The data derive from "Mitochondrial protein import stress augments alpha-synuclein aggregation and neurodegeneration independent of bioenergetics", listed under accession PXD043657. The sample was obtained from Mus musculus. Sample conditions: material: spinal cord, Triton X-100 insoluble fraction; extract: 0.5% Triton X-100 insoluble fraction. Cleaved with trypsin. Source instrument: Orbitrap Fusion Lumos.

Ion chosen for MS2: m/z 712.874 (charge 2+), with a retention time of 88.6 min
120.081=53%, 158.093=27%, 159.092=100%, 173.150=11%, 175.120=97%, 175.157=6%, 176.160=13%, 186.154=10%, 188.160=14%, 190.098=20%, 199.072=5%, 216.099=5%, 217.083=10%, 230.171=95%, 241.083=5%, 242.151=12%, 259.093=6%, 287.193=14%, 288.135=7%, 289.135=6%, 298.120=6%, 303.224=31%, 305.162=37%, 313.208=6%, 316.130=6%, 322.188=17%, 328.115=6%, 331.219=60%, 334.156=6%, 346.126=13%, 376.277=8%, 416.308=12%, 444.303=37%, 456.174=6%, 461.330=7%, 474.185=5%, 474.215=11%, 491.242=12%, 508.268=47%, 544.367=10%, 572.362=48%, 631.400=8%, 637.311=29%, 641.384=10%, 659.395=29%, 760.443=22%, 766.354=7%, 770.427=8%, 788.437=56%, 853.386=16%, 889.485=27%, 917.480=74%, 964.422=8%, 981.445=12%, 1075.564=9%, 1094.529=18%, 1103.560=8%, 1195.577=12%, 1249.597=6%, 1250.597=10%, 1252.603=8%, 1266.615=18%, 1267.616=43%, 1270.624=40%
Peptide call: [TMT6plex]-TLQSEEWFR
How sure: 99%
Competing matches: none found
Modifications: a TMT 6/10/11-plex tag on the N-terminus
Backbone bonds with an ion: 8 of 8
Neutral mass: 1423.733 Da
Explained peaks: 120.081 -> F immonium, 158.093 -> y1-NH3, 159.092 -> W immonium, 175.120 -> y1, 199.072 -> int. SE-H2O, 216.099 -> int. QS, 217.083 -> int. SE, 230.171 -> cleaved tag, 241.083 -> int. EE-H2O, 242.151 -> int. LQ, 259.093 -> int. EE, 288.135 -> int. EW-CO, 298.120 -> int. EW-H2O, 303.224 -> a1, 305.162 -> y2-NH3, 316.130 -> int. EW, 322.188 -> y2, 328.115 -> int. SEE-H2O, 331.219 -> b1, 334.156 -> int. WF, 346.126 -> int. SEE, 416.308 -> a2, 444.303 -> b2, 474.185 -> int. QSEE, 491.242 -> y3-NH3, 508.268 -> y3, 544.367 -> a3, 572.362 -> b3, 631.400 -> a4, 637.311 -> y4, 641.384 -> b4-H2O, 659.395 -> b4, 760.443 -> a5, 766.354 -> y5, 770.427 -> b5-H2O, 788.437 -> b5, 853.386 -> y6, 889.485 -> a6, 917.480 -> b6, 964.422 -> y7-NH3, 981.445 -> y7, 1075.564 -> a7, 1094.529 -> y8, 1103.560 -> b7